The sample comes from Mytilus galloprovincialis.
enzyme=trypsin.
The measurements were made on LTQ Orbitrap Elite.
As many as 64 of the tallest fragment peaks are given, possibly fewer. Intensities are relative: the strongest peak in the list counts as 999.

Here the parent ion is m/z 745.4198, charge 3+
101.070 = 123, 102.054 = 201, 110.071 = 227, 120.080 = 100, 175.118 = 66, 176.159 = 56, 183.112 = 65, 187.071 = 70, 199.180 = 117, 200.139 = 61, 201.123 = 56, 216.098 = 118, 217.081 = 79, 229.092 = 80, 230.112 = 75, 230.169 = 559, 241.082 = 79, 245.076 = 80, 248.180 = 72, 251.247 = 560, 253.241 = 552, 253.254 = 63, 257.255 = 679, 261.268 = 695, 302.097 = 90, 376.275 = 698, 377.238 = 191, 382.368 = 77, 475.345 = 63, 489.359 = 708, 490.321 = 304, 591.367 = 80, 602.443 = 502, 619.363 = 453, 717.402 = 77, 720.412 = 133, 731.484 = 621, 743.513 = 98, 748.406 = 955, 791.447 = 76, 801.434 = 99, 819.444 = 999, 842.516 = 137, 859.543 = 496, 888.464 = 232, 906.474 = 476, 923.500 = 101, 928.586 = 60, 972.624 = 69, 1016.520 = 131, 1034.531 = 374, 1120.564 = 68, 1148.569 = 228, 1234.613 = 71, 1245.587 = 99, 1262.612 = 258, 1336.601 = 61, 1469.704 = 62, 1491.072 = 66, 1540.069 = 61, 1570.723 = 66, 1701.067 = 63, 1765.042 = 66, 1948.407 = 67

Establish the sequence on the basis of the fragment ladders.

Precursor record: m/z 745.4198 | charge 3+ | neutral mass 2233.238 Da.

Stepping through the y ions from the C-terminus, beginning from water plus a proton (19.018):
y1 376.275: +357.257 = K(+229.16)
y2 489.359: +113.084 = L/I
y3 602.443: +113.084 = L/I
y4 731.484: +129.041 = E
y5 859.543: +128.059 = Q
y6 972.624: +113.081 = L/I
Delta (MH+ - last y): 1261.62 = a stretch that the mass alone does not identify

The b ions, taken from the N-terminus, build up from a proton (1.007):
b1 377.238: +376.231 = F with the terminal +229.16
b2 490.321: +113.083 = L/I
b3 619.363: +129.042 = E
b4 748.406: +129.043 = E
b5 819.444: +71.038 = A
b6 906.474: +87.030 = S
b7 1034.531: +128.057 = Q
b8 1148.569: +114.038 = N
b9 1262.612: +114.043 = N

Record: peptide [+229.1629]-FLEEASQNNLQELLK[+229.1629], matched; mass 2233.236 Da, calculated. The steps do not tell L from I, so the letters chosen there are not shown by the ladders.

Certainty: firm, 99%
Fragment annotation:
- 101.070: Q immonium
- 102.054: E immonium
- 120.080: F immonium
- 216.098: int. SQ
- 229.092: int. NN
- 230.169: cleaved tag
- 376.275: y1+
- 377.238: b1+
- 489.359: y2+
- 490.321: b2+
- 591.367: a3+
- 602.443: y3+
- 619.363: b3+
- 720.412: a4+
- 731.484: y4+
- 748.406: b4+
- 791.447: a5+
- 801.434: b5-H2O+
- 819.444: b5+
- 842.516: y5-NH3+
- 859.543: y5+
- 888.464: b6-H2O+
- 906.474: b6+
- 972.624: y6+
- 1016.520: b7-H2O+
- 1034.531: b7+
- 1148.569: b8+
- 1245.587: b9-NH3+
- 1262.612: b9+